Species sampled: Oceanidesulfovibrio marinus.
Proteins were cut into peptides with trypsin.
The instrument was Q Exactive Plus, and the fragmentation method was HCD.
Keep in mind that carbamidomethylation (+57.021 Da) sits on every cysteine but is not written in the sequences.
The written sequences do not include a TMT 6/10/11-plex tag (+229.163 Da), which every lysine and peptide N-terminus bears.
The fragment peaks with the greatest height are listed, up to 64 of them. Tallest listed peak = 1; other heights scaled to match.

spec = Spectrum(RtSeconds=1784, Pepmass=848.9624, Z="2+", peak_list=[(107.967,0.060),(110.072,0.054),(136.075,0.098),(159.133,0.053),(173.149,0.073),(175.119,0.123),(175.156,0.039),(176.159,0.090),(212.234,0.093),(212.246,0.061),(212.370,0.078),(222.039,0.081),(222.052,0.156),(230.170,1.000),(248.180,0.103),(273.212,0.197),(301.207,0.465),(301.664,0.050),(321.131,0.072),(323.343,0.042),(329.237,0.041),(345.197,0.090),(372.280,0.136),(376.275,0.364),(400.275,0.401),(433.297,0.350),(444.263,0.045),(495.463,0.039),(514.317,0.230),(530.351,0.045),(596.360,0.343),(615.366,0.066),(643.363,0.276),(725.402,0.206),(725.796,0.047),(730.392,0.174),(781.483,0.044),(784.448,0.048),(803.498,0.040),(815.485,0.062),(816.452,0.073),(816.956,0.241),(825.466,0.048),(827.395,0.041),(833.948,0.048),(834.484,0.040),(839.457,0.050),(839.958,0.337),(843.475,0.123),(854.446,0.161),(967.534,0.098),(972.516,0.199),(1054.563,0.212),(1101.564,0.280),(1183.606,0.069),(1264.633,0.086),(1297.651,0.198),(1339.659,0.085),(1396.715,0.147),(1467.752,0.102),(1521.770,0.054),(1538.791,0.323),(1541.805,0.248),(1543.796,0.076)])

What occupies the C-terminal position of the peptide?
K, that is, lysine.

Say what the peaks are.
whole tag = 230.170 | b1 = 301.207 | b2 = 400.275 | y1 = 376.275 | y2 = 433.297 | y3 = 596.360 | prec-H2O++ = 839.958 | b8 = 1101.564 | b4 = 643.363 | b3 = 514.317 | y7 = 1054.563 | y4 = 725.402 | b7 = 972.516 | y9 = 1297.651 | a1 = 273.212 | b5 = 730.392 | y5 = 854.446 | y10 = 1396.715 | a2 = 372.280 | b6 = 843.475 | y6 = 967.534 | immonium Y = 136.075 | b9 = 1264.633 | y8 = 1183.606 | a4 = 615.366 | a6 = 815.485 | b6-H2O = 825.466

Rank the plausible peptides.
AVNESLEEYGK
Confidence: very strong
Runners-up: n/a

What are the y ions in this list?
y1, y2, y3, y4, y5, y6, y7, y8, y9 and y10.

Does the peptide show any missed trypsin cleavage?
Zero missed sites.